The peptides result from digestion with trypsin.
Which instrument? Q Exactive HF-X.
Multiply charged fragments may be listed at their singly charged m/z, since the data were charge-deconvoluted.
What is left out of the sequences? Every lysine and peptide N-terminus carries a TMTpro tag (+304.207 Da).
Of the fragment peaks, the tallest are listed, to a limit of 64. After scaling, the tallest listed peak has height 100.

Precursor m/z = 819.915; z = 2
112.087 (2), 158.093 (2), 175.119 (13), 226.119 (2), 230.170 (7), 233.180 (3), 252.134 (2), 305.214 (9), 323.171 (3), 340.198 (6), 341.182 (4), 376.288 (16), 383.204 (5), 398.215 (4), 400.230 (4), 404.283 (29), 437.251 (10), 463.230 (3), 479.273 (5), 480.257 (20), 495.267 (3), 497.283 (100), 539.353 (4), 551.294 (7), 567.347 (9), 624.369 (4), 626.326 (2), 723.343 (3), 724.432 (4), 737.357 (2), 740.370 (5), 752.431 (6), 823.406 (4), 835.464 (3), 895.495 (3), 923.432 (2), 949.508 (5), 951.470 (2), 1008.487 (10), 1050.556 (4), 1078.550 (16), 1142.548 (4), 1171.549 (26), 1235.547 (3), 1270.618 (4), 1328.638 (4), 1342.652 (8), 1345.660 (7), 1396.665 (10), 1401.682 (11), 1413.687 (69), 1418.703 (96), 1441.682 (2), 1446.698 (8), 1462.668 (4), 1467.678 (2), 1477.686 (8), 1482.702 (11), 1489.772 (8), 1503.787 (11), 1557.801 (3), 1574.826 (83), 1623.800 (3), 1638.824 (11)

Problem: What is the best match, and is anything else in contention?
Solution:
1. VYGQM[Oxidation]NEPPGAR, probability 0.99

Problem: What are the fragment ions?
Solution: 175.119 (y1); 400.230 (y4); 497.283 (y5); 626.326 (y6); 740.370 (y7); 1235.547 (y11); 404.283 (b1); 567.347 (b2); 624.369 (b3); 752.431 (b4); 1142.548 (b7); 158.093 (y1-17); 383.204 (y4-17); 480.257 (y5-17); 723.343 (y7-17); 823.406 (y8-64); 951.470 (y9-64); 1008.487 (y10-64); 1171.549 (y11-64); 835.464 (b5-64); 949.508 (b6-64); 1078.550 (b7-64); 1446.698 (b11-18); 376.288 (a1); 539.353 (a2); 724.432 (a4); 1638.824 (parent); 226.119 (internal PGA); 252.134 (internal PPG); 323.171 (internal PPGA); 112.087 (immonium R-17); 305.214 (tag ion)